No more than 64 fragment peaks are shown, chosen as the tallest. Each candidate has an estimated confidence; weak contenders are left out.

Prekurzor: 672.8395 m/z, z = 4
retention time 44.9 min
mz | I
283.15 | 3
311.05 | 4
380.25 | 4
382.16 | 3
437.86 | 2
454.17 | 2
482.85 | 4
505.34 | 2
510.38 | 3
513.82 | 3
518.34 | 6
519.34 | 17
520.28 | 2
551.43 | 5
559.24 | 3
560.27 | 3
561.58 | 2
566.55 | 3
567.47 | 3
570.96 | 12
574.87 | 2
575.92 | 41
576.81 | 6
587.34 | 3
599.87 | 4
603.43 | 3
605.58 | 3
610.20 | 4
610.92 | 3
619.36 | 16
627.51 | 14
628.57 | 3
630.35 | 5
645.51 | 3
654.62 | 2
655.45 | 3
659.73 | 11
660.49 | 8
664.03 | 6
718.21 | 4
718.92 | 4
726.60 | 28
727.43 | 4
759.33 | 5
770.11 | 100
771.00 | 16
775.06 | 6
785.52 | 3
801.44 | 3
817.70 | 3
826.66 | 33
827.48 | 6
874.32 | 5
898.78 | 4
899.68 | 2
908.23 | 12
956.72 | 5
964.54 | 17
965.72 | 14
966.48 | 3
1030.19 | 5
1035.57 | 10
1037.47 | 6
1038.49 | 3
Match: RMPC[Propionamide]AEDYLSVVLNQLC[Carbamidomethyl]VLHEK (0.70); anything else (0.30)
Peak annotations: b8++ = 519.34 | b4 = 559.24 | y9++ = 570.96 | b9++ = 575.92 | b10++ = 619.36 | y10++ = 627.51 | b5 = 630.35 | b11-H2O++ = 659.73 | y12++ = 726.60 | b6 = 759.33 | y13++ = 770.11 | y6 = 785.52 | y14++ = 826.66 | b7 = 874.32 | y15++ = 908.23 | y17++ = 1030.19 | b8 = 1037.47 | b8 iso1 = 1038.49

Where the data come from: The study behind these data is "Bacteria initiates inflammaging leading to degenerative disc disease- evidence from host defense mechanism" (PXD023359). The sample under study is from Homo sapiens. Recorded for this sample: clinical group: herniated disc. Protease for the digest: trypsin. Fragmentation: CID; instrument: LTQ Orbitrap Velos. Fragment tolerance: 0.5 m/z.